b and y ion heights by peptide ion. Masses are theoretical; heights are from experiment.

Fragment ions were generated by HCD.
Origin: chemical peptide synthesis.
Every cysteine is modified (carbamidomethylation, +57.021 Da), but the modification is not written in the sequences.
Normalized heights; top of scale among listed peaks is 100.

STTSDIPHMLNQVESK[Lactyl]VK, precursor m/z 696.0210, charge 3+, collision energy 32
pic 147.113 intensité 44 = y1
pic 189.087 intensité 100 = b2
pic 246.181 intensité 20 = y2
pic 290.135 intensité 3 = b3
pic 446.297 intensité 5 = y3
pic 492.194 intensité 2 = b5
pic 502.275 intensité 2 = y8^2
pic 533.329 intensité 14 = y4
pic 662.372 intensité 43 = y5
pic 692.866 intensité 26 = y11^2
pic 741.393 intensité 100 = y12^2
pic 761.440 intensité 63 = y6
pic 797.935 intensité 27 = y13^2
pic 855.448 intensité 14 = y14^2
pic 889.499 intensité 9 = y7
pic 898.964 intensité 30 = y15^2
pic 949.488 intensité 73 = y16^2
pic 1000.012 intensité 6 = y17^2
pic 1003.542 intensité 55 = y8
pic 1116.626 intensité 41 = y9
pic 1247.666 intensité 25 = y10
pic 1481.778 intensité 23 = y12

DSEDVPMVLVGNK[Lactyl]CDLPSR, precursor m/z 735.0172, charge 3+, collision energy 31
pic 175.119 intensité 43 = y1
pic 180.106 intensité 1 = y3^2
pic 203.066 intensité 48 = b2
pic 262.151 intensité 17 = y2
pic 294.161 intensité 2 = y5^2
pic 332.109 intensité 30 = b3
pic 359.204 intensité 100 = y3
pic 447.136 intensité 51 = b4
pic 472.288 intensité 27 = y4
pic 546.204 intensité 18 = b5
pic 587.315 intensité 23 = y5
pic 643.257 intensité 4 = b6
pic 747.345 intensité 12 = y6
pic 774.297 intensité 11 = b7
pic 780.897 intensité 3 = y13^2
pic 829.424 intensité 1 = y14^2
pic 873.366 intensité 7 = b8
pic 936.471 intensité 2 = y16^2
pic 986.450 intensité 5 = b9
pic 1014.966 intensité 5 = b18^2
pic 1118.526 intensité 6 = y9
pic 1330.678 intensité 1 = y11
pic 1429.747 intensité 1 = y12

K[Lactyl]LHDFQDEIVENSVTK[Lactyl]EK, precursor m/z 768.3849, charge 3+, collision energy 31
pic 147.113 intensité 37 = y1
pic 314.207 intensité 2 = b2
pic 357.184 intensité 16 = b5^2
pic 421.214 intensité 1 = b6^2
pic 451.266 intensité 11 = b3
pic 476.271 intensité 23 = y3
pic 478.727 intensité 15 = b7^2
pic 543.249 intensité 36 = b8^2
pic 566.293 intensité 4 = b4
pic 577.319 intensité 61 = y4
pic 599.791 intensité 29 = b9^2
pic 649.325 intensité 3 = b10^2
pic 676.388 intensité 40 = y5
pic 713.362 intensité 22 = b5
pic 763.420 intensité 46 = y6
pic 814.384 intensité 14 = b13^2
pic 841.420 intensité 21 = b6
pic 877.463 intensité 49 = y7
pic 914.442 intensité 6 = b15^2
pic 956.447 intensité 13 = b7
pic 1006.505 intensité 41 = y8
pic 1085.490 intensité 100 = b8
pic 1105.573 intensité 23 = y9
pic 1198.574 intensité 24 = b9
pic 1218.658 intensité 9 = y10
pic 1297.642 intensité 1 = b10
pic 1426.685 intensité 1 = b11

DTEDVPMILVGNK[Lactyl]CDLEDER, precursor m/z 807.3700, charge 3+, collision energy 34
pic 175.119 intensité 75 = y1
pic 217.082 intensité 46 = b2
pic 304.162 intensité 100 = y2
pic 346.124 intensité 19 = b3
pic 419.188 intensité 22 = y3
pic 461.151 intensité 71 = b4
pic 548.231 intensité 17 = y4
pic 560.220 intensité 20 = b5
pic 661.315 intensité 35 = y5
pic 776.342 intensité 41 = y6
pic 788.313 intensité 12 = b7
pic 1307.553 intensité 21 = y10

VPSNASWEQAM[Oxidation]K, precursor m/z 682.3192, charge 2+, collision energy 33
pic 147.113 intensité 96 = y1
pic 197.128 intensité 60 = b2
pic 284.160 intensité 14 = b3
pic 294.148 intensité 39 = y2
pic 365.185 intensité 46 = y3
pic 398.203 intensité 26 = b4
pic 469.241 intensité 16 = b5
pic 493.244 intensité 30 = y4
pic 622.286 intensité 38 = y5
pic 632.785 intensité 85 = y11^2
pic 808.366 intensité 45 = y6
pic 895.398 intensité 81 = y7
pic 966.435 intensité 45 = y8
pic 1080.478 intensité 45 = y9
pic 1167.510 intensité 100 = y10
pic 1264.563 intensité 21 = y11

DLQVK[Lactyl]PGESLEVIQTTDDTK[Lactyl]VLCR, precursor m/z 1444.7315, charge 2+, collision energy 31
pic 175.119 intensité 34 = y1
pic 229.118 intensité 26 = b2
pic 357.177 intensité 100 = b3
pic 456.245 intensité 91 = b4
pic 656.361 intensité 53 = b5
pic 684.356 intensité 3 = b12^2
pic 810.436 intensité 9 = b7
pic 855.451 intensité 7 = b15^2
pic 963.489 intensité 5 = b17^2
pic 1071.526 intensité 8 = b19^2
pic 1078.520 intensité 8 = y8
pic 1139.594 intensité 2 = b10
pic 1179.567 intensité 4 = y9
pic 1367.705 intensité 7 = b12
pic 1408.674 intensité 1 = y11
pic 1608.848 intensité 4 = b14
pic 1709.896 intensité 8 = b15

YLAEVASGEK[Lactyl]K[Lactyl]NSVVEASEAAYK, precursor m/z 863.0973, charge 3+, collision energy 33
pic 147.113 intensité 52 = y1
pic 277.155 intensité 40 = b2
pic 310.176 intensité 27 = y2
pic 348.192 intensité 22 = b3
pic 381.213 intensité 22 = y3
pic 452.250 intensité 19 = y4
pic 477.234 intensité 26 = b4
pic 576.303 intensité 10 = b5
pic 581.293 intensité 12 = y5
pic 634.312 intensité 10 = y12^2
pic 668.325 intensité 23 = y6
pic 739.362 intensité 37 = y7
pic 868.405 intensité 52 = y8
pic 967.473 intensité 100 = y9
pic 1066.542 intensité 20 = y10
pic 1120.550 intensité 10 = y20^2
pic 1120.552 intensité 10 = b10
pic 1153.573 intensité 17 = y11
pic 1267.616 intensité 30 = y12

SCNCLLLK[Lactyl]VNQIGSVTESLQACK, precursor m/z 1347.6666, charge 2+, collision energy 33
pic 147.113 intensité 25 = y1
pic 758.387 intensité 8 = b12^2
pic 1179.567 intensité 100 = y11
pic 1274.623 intensité 32 = b10

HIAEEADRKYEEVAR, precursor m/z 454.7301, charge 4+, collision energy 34
pic 173.116 intensité 2 = y3^2
pic 175.119 intensité 100 = y1
pic 226.119 intensité 2 = b4^2
pic 246.156 intensité 71 = y2
pic 251.150 intensité 90 = b2
pic 322.187 intensité 32 = b3
pic 345.224 intensité 88 = y3
pic 350.861 intensité 12 = y8^3
pic 383.690 intensité 2 = y6^2
pic 389.204 intensité 1 = y9^3
pic 405.204 intensité 2 = b10^3
pic 412.883 intensité 13 = y10^3
pic 447.738 intensité 4 = y7^2
pic 448.218 intensité 6 = b11^3
pic 451.230 intensité 51 = b4
pic 455.897 intensité 5 = y11^3
pic 461.723 intensité 11 = b8^2
pic 474.267 intensité 91 = y4
pic 491.232 intensité 4 = b12^3
pic 498.911 intensité 3 = y12^3
pic 522.590 intensité 12 = y13^3
pic 525.788 intensité 34 = y8^2
pic 560.285 intensité 3 = y14^3
pic 580.273 intensité 31 = b5
pic 583.302 intensité 27 = y9^2
pic 603.310 intensité 47 = y5
pic 607.302 intensité 2 = b10^2
pic 618.820 intensité 70 = y10^2
pic 651.310 intensité 5 = b6
pic 671.823 intensité 5 = b11^2
pic 683.341 intensité 68 = y11^2
pic 747.863 intensité 51 = y12^2
pic 766.373 intensité 21 = y6
pic 783.381 intensité 76 = y13^2
pic 894.468 intensité 12 = y7

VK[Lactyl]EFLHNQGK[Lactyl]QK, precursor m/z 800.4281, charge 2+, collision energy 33
pic 147.113 intensité 18 = y1
pic 275.171 intensité 27 = y2
pic 300.192 intensité 76 = b2
pic 429.234 intensité 54 = b3
pic 456.238 intensité 11 = y7^2
pic 475.287 intensité 21 = y3
pic 532.309 intensité 23 = y4
pic 650.836 intensité 20 = y10^2
pic 660.367 intensité 20 = y5
pic 689.387 intensité 10 = b5
pic 750.894 intensité 47 = y11^2
pic 774.410 intensité 63 = y6
pic 826.446 intensité 23 = b6
pic 911.469 intensité 100 = y7
pic 940.489 intensité 13 = b7
pic 1024.553 intensité 53 = y8
pic 1068.547 intensité 13 = b8
pic 1125.569 intensité 20 = b9
pic 1171.622 intensité 32 = y9
pic 1300.664 intensité 63 = y10
pic 1325.685 intensité 18 = b10
pic 1500.781 intensité 9 = y11

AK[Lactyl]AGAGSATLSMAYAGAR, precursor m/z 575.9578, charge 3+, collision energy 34
pic 175.119 intensité 31 = y1
pic 246.156 intensité 3 = y2
pic 272.160 intensité 22 = b2
pic 303.178 intensité 14 = y3
pic 308.158 intensité 3 = b7^2
pic 343.198 intensité 12 = b3
pic 343.677 intensité 2 = b8^2
pic 374.215 intensité 25 = y4
pic 394.201 intensité 10 = b9^2
pic 400.219 intensité 6 = b4
pic 471.256 intensité 9 = b5
pic 528.278 intensité 8 = b6
pic 537.278 intensité 50 = y5
pic 608.315 intensité 73 = y6
pic 615.310 intensité 13 = b7
pic 686.347 intensité 14 = b8
pic 739.356 intensité 46 = y7
pic 787.394 intensité 12 = b9
pic 826.388 intensité 100 = y8
pic 939.472 intensité 19 = y9
pic 987.511 intensité 2 = b11
pic 1040.519 intensité 6 = y10